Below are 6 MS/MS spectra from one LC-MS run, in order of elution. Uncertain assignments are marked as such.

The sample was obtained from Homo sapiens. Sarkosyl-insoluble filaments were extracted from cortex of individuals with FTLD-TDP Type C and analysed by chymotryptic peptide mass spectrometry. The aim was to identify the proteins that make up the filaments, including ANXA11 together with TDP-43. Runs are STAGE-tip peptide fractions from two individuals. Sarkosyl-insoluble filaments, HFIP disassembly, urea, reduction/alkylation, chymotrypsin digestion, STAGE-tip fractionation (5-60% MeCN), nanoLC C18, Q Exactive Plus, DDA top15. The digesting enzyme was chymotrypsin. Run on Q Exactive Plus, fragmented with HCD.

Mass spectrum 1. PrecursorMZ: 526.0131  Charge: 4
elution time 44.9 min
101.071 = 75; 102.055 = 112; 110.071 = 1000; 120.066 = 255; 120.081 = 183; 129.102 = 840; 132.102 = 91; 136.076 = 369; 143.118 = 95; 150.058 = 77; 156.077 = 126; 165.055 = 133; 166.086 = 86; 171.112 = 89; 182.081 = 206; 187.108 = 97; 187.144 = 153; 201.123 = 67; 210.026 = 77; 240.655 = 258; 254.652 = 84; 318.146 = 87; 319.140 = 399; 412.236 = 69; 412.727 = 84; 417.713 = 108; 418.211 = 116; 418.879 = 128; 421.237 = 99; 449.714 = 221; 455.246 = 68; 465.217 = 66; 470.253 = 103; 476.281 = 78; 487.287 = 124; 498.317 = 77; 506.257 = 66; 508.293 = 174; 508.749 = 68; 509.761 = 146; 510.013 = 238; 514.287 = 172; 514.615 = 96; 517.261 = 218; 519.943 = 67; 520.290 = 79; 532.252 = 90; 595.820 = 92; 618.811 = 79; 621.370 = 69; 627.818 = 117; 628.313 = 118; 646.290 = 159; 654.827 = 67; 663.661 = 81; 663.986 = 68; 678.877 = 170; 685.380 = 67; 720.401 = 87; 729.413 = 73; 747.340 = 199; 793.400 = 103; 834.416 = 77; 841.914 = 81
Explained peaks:
101.071 imm. Q
110.071 imm. H
136.076 imm. Y
182.081 y1
254.652 b4 2+
319.140 y2
418.211 y3
418.879 b10 3+
449.714 b7 2+
465.217 int. NNVH
506.257 b8 2+
508.293 b4
509.761 precursor-CH4SO 4+
510.013 precursor-CH4SO 4+ 13C
532.252 y4
618.811 b10-H2O 2+
627.818 b10 2+
646.290 y5
747.340 y6
834.416 b7-CH4SO
841.914 b14 2+
Leading candidate: IRTHM[Oxidation]QDLKDVTNNVHY at M+1
Reliability: very strong
Other possibilities: none close
Chemical formula: C89H142N28O29S
Theoretical neutral mass: 2099.0218 Da
Matched intensity: 43%
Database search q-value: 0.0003
Protein's organism: Homo sapiens
Residues the ladder does not order: I1-H4, M5-D7, K9-D10

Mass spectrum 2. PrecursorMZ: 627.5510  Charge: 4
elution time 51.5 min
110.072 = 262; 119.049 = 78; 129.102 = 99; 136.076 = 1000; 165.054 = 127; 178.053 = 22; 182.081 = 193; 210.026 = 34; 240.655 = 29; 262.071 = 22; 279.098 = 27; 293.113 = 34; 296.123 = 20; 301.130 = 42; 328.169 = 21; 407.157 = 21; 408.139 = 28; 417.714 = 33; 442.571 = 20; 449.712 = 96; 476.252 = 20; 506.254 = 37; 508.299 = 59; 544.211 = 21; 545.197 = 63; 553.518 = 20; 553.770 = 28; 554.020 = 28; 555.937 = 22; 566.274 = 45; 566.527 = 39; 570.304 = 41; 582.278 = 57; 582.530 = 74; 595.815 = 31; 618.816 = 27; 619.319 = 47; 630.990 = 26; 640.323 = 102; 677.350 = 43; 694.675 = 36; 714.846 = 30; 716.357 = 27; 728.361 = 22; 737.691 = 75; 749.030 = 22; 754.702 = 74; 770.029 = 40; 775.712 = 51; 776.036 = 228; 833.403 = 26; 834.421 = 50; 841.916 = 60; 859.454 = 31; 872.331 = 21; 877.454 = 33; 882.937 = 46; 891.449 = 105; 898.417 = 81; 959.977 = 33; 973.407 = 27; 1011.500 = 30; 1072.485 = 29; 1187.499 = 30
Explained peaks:
110.072 imm. H
136.076 imm. Y
182.081 y1
279.098 y2-NH3
293.113 int. YE
296.123 y2
301.130 int. HY
328.169 b5 2+
407.157 y3-H2O
408.139 y3-NH3
449.712 b7 2+
506.254 b8 2+
508.299 b4
544.211 int. HYEN
570.304 b9 2+
618.816 b10-H2O 2+
619.319 b10-H2O 2+ 13C
640.323 b16 3+
677.350 b11 2+
694.675 b17 3+
737.691 b18 3+
775.712 b19 3+
833.403 b14-NH3 2+
834.421 b7-CH4SO
841.916 b14 2+
882.937 b15-NH3 2+
891.449 b15 2+
898.417 b7
959.977 b16 2+
1011.500 b8
Leading candidate: IRTHM[Oxidation]QDLKDVTNNVHYENY at M+1
Reliability: very strong
Other possibilities: none close
Chemical formula: C107H164N32O36S
Theoretical neutral mass: 2505.1707 Da
Matched intensity: 64%
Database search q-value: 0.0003
Protein's organism: Homo sapiens
Residues the ladder does not order: I1-H4, Q6-D7, D10-V11, T12-N14

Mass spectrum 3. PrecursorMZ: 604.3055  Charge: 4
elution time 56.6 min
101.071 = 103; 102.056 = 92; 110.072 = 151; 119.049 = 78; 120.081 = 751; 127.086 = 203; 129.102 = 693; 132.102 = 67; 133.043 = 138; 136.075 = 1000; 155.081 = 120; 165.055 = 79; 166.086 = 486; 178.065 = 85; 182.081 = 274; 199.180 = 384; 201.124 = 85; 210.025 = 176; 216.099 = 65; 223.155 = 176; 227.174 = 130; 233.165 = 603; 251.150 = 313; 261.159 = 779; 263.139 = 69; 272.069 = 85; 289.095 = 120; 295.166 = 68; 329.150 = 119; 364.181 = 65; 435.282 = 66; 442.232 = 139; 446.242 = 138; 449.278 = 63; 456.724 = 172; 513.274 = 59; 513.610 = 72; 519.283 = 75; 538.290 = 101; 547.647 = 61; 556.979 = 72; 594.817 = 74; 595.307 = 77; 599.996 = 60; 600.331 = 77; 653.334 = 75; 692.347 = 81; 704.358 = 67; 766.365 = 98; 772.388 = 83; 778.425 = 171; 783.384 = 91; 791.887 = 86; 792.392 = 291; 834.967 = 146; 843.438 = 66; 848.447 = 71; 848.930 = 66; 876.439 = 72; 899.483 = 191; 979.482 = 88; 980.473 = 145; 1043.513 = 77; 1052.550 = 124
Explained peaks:
101.071 imm. Q
102.056 imm. E
120.081 imm. F
133.043 imm. C(cam)
136.075 imm. Y
166.086 y1
329.150 y2
449.278 b9 2+
519.283 b15 3+
556.979 b16 3+
599.996 b17 3+
600.331 b17 3+ 13C
653.334 b18 3+
772.388 y20 3+
778.425 b15 2+
834.967 b16 2+
899.483 b17 2+
1043.513 b19 2+
Leading candidate: VKKGQVTGVETDKGQIEC[Carbamidomethyl]QYF
Reliability: strong
Other possibilities: none close
Chemical formula: C105H168N28O35S
Theoretical neutral mass: 2413.1948 Da
Matched intensity: 34%
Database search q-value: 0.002
Protein's organism: Homo sapiens
Residues the ladder does not order: K2-V9, E10-Q15

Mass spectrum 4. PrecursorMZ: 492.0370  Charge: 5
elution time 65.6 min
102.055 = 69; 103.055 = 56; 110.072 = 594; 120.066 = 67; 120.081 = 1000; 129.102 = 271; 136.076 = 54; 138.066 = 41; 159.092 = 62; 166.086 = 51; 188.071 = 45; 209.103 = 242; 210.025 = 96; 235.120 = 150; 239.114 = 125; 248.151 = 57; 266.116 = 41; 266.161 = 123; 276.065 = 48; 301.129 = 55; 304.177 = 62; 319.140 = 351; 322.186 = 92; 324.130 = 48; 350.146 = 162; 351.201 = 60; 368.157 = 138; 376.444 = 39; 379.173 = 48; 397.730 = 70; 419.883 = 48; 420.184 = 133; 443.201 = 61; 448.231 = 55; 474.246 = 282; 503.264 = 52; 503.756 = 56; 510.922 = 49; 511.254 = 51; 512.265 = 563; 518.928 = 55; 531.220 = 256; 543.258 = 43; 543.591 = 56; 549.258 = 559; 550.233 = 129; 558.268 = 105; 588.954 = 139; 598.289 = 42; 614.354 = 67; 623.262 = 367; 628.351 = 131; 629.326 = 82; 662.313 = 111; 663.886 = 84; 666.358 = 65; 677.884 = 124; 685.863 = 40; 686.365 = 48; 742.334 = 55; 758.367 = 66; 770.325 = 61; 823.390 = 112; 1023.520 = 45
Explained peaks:
102.055 imm. E
110.072 imm. H
120.081 imm. F
136.076 imm. Y
235.120 int. PH
239.114 int. TH
248.151 b2-H2O
266.116 y4-H2O 2+
266.161 b2
276.065 int. C[Carbamidomethyl]D
301.129 y2-H2O
319.140 y2
350.146 int. DPH
368.157 int. ETH
397.730 b7 2+
419.883 b11 3+
420.184 y3
503.264 b9-H2O 2+
503.756 b9-NH3 2+
510.922 b13 3+
511.254 b13 3+ 13C
512.265 b9 2+
531.220 y4-H2O
549.258 b14 3+
598.289 b15 3+
623.262 int. PHLC[Carbamidomethyl]D
629.326 b11 2+
662.313 y5
666.358 b6
685.863 b12 2+
686.365 b12 2+ 13C
758.367 b19 3+
770.325 int. PHLC[Carbamidomethyl]DF
823.390 b14 2+
1023.520 b9
Leading candidate: HKLATDKNDPHLC[Carbamidomethyl]DFIETHY at M+2
Reliability: very strong
Other possibilities: none close
Chemical formula: C108H160N30O34S
Theoretical neutral mass: 2453.1434 Da
Matched intensity: 69%
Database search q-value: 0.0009
Protein's organism: Homo sapiens
Residues the ladder does not order: H1-K2, L3-D6, N8-D9, P10-H11, I16-E17

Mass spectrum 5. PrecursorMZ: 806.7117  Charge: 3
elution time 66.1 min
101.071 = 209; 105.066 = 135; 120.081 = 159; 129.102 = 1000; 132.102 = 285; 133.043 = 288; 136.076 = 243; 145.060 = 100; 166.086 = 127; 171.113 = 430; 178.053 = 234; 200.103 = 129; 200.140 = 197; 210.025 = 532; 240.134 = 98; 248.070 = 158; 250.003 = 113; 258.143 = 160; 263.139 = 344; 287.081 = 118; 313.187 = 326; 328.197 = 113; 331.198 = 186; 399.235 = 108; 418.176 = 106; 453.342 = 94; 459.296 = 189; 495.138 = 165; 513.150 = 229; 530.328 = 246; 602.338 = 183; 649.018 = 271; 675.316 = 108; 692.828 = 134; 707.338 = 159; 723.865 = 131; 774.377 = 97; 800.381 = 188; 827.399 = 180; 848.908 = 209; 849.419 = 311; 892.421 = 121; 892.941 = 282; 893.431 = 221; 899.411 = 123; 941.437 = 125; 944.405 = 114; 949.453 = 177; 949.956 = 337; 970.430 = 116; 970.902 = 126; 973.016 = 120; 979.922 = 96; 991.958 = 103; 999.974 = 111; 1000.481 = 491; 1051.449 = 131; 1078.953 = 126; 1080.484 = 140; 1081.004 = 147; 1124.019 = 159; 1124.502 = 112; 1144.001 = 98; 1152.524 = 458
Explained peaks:
101.071 imm. Q
132.102 y1
133.043 imm. C(cam)
136.076 imm. Y
171.113 b2
240.134 b3-H2O
258.143 b3
313.187 y3-H2O
328.197 int. AKQ
331.198 y3
399.235 int. AKQA
418.176 b4
459.296 y4
530.328 y5
723.865 y14 2+
800.381 precursor-H2O 3+
848.908 y16 2+
892.421 y17 2+
941.437 y18-NH3 2+
944.405 b18 2+
949.956 y18 2+
970.902 b19-H2O 2+
979.922 b19 2+
991.958 y19-NH3 2+
1000.481 y19 2+
1080.484 y20 2+
1124.019 y21 2+
1144.001 y22-NH3 2+
1152.524 y22 2+
Leading candidate: IGSC[Carbamidomethyl]TN[Deamidated]SSYEDMGRSAAVAKQAL at M+1
Reliability: moderate
Other possibilities: IGSC[Carbamidomethyl]TNSSYEDMGRSAAVAKQAL at M+2 - very weak
The extra dalton could be deamidation or an isotope peak.
Protein's organism: Homo sapiens

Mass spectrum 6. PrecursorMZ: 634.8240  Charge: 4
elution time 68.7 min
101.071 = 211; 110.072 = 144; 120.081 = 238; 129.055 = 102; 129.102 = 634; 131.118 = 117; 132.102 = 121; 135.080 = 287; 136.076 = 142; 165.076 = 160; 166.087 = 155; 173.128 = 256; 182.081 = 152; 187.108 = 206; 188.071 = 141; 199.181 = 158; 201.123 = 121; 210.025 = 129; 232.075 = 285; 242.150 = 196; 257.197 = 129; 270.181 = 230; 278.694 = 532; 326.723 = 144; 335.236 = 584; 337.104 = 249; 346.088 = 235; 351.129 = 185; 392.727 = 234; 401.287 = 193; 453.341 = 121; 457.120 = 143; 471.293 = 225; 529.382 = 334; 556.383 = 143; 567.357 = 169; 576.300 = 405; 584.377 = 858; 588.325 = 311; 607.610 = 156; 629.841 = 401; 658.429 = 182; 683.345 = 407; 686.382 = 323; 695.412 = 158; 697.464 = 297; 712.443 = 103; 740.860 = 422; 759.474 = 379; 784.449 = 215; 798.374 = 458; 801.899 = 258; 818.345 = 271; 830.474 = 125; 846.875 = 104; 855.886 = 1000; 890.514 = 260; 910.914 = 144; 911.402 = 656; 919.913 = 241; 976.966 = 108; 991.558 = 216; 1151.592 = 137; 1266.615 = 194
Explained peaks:
101.071 imm. Q
129.102 b2 2+
132.102 y1
242.150 int. LQ
257.197 b2
346.088 int. DDD
401.287 y3
471.293 b4
529.382 y4
556.383 a5
576.300 y9 2+
584.377 b5
658.429 y5
683.345 y11 2+
697.464 b6
740.860 y12 2+
759.474 y6
798.374 y13 2+
846.875 y14-H2O 2+
855.886 y14 2+
890.514 y7
910.914 y15-H2O 2+
911.402 y15-NH3 2+
919.913 y15 2+
991.558 y8
1151.592 y9
1266.615 y10
Leading candidate: KKDVILQDDDVDC[Carbamidomethyl]TMTEKRIL at M+1
Reliability: very strong
Other possibilities: none close
Chemical formula: C106H183N29O38S2
Theoretical neutral mass: 2534.2720 Da
Matched intensity: 53%
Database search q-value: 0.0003
Protein's organism: Homo sapiens
Residues the ladder does not order: D3-V4, R19-I20